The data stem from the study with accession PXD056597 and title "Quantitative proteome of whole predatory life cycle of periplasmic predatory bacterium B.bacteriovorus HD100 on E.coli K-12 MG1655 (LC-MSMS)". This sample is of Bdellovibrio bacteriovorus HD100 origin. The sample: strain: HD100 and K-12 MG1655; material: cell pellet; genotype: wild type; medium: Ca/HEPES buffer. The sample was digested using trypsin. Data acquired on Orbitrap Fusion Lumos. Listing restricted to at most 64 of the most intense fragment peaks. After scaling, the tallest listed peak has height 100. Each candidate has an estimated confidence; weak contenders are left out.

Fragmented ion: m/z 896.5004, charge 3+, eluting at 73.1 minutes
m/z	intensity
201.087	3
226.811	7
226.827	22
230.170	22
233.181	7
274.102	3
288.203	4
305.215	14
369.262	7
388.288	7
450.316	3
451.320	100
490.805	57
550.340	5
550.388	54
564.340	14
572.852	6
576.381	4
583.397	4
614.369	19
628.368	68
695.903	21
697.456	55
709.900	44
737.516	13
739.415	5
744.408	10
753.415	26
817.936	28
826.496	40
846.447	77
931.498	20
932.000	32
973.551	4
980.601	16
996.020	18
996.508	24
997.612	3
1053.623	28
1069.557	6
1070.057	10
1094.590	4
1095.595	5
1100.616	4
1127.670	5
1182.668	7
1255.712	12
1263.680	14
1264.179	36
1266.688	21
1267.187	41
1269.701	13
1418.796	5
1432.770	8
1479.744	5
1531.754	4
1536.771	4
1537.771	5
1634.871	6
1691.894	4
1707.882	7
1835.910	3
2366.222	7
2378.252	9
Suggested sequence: [TMTpro]-K[TMTpro]QDFQYSEGVAEFVK[TMTpro]
Match probability: 99%
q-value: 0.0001
From protein: DNA gyrase subunit B (gyrB, Q6MRR8)
Species: Bdellovibrio bacteriovorus
Observed mass: 2686.479 Da
Order not shown by the fragments: Q2-D3, V10-A11
Labelled peaks: 451.32: y1; 550.39: y2; 697.46: y3; 826.50: y4; 1053.62: y7; 1182.67: y8; 1269.70: y9; 1432.77: y10; 1707.88: y12; 737.52: b1; 369.26: b1++; 980.60: b3; 490.81: b3++; 1127.67: b4; 564.34: b4++; 628.37: b5++; 1418.80: b6; 709.90: b6++; 753.42: b7++; 1634.87: b8; 817.94: b8++; 1691.89: b9; 846.45: b9++; 931.50: b11++; 996.02: b12++; 1069.56: b13++; 744.41: b7-H2O++; 201.09: internal AE; 274.10: internal SEG; 305.22: intact tag; 932.00: b11++ isotope; 1070.06: b13++ isotope